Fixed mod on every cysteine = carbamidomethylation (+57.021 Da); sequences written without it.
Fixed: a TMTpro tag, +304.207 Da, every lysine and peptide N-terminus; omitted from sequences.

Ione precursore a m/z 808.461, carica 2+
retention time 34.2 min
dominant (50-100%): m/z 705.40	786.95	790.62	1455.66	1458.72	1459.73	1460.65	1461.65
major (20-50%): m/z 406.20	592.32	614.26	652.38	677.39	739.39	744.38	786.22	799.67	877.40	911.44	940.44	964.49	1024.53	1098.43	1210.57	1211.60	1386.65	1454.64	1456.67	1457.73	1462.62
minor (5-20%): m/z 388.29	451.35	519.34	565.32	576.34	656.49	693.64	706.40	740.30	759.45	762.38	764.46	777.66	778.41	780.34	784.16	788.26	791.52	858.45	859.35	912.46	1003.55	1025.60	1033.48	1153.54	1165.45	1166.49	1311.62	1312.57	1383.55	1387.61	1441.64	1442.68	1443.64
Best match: TGEITASSNK (99%)
Modified residues: only the fixed ones | Elemental formula: C56[13C]14H120N14[15N]4O24 | Share of listed intensity explained: 36% | Observed mass: 1614.907 Da | Residues the ladder does not order: T5-A6
Peak labels:
- 451.35: y1
- 565.32: y2
- 652.38: y3
- 739.39: y4
- 911.44: y6
- 1024.53: y7
- 1153.54: y8
- 1210.57: y9
- 406.20: b1
- 592.32: b3
- 705.40: b4
- 877.40: b6
- 964.49: b7
- 1165.45: b9
- 859.35: b6-H2O
- 1033.48: b8-H2O
- 677.39: a4
- 799.67: precursor-H2O^2
- 706.40: b4 13C
- 740.30: y4 13C
- 912.46: y6 13C
- 1025.60: y7 13C
- 1166.49: b9 13C

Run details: The sample under study is from Homo sapiens. The sample was digested using trypsin. The instrument was Orbitrap Eclipse, and the fragmentation method was CID. MS2 resolution: low (0.5 m/z tolerance).